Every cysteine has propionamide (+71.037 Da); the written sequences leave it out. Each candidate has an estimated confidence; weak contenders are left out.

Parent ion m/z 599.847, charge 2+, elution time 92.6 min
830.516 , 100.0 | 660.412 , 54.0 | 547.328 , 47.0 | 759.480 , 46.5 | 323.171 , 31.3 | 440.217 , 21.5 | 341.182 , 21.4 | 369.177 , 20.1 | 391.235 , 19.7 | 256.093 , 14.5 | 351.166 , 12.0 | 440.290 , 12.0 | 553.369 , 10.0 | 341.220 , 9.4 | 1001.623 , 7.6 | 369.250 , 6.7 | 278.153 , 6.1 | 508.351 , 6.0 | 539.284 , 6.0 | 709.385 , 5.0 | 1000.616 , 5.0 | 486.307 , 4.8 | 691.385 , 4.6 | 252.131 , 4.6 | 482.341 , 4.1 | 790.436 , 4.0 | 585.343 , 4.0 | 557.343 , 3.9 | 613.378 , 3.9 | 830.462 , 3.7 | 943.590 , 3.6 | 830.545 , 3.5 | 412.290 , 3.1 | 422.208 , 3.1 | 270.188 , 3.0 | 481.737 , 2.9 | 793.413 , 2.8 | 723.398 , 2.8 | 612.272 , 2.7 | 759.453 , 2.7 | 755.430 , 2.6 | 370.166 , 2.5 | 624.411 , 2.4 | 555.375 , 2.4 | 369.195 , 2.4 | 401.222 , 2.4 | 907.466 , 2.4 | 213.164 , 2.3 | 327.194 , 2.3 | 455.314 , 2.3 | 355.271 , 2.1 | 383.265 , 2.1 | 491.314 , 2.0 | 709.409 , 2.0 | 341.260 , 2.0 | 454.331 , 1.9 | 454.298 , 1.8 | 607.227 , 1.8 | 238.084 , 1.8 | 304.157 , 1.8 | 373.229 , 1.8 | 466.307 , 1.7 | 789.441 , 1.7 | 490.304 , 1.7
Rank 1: GPVDAVTGKAKR
Assignment confidence: more likely than not
Other possibilities: nothing close
Observed mass: 1197.679 Da
What each peak is: {"y(6)": 660.412, "y(7) +V": 759.480, "y(8) +A": 830.516, "b(4)": 369.177, "b(5) +A": 440.217, "b(6) +V": 539.284, "b(4)-H2O": 351.166, "b(5)-H2O": 422.208, "a(4)": 341.182}

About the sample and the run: The origin of the sample is Homo sapiens. Peptides were produced with trypsin as the protease. Spectrometer: timsTOF Pro.